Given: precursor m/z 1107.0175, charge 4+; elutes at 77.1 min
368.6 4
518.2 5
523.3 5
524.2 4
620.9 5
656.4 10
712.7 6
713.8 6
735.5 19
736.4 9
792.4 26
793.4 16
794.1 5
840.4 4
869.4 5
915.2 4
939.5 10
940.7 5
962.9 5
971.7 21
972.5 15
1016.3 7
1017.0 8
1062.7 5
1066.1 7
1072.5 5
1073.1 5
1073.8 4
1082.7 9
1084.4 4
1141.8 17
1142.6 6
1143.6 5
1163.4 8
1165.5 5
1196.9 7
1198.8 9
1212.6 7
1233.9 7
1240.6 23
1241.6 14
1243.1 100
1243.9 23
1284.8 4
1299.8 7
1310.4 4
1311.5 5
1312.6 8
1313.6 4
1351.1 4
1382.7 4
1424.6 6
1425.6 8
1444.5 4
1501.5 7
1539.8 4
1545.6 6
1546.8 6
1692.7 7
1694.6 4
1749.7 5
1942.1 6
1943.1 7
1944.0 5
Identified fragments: 523.3 y2 +FK[+229.1629], 735.5 y4 +PD, 792.4 y5 +G, 939.5 y6 +F, 1072.5 y15^2, 1243.1 y18^2 +PNE, 1501.5 y22^2, 840.4 b4, 1240.6 b8, 1311.5 b9 +A, 656.4 b9^2, 1424.6 b10 +L, 1539.8 b11 +D, 971.7 b14^2 +C[+57.0215]EI, 1141.8 b17^2 +PNE, 1212.6 a8, 736.4 y4 isotope, 793.4 y5 isotope, 940.7 y6 isotope, 1241.6 b8 isotope
Sequence: [+229.1629]-C[+57.0215]WTYETAVALDC[+57.0215]EIPNELPYNDYFEYFGPDFK[+229.1629] [highly likely]
Modified residues: a TMT 6/10/11-plex tag on the N-terminus, carbamidomethylation on C1, carbamidomethylation on C12 and a TMT 6/10/11-plex tag on K32 | Chemical formula: C200[13C]8H288N40[15N]2O61S2 | Matched intensity: 53% | Cleavages seen: 11 of 31 | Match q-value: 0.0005 | From protein: Histone deacetylase 2 (HDAC2, Q92769) | Position in protein: 312-343 | Organism: Homo sapiens | Observed mass: 4424.041 Da | Order not fixed by the main ion series: C1-Y4, E5-V8, C12-I14, P15-E17, L18-Y26, P29-D30, F31-K32

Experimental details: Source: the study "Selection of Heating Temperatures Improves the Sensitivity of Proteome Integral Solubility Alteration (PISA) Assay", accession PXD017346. Sample species: Homo sapiens. The sample: material: cell line lysate. Enzyme used for proteolysis: trypsin. Instrument: Orbitrap Fusion, CID. Fragment m/z values are accurate only to about 0.5.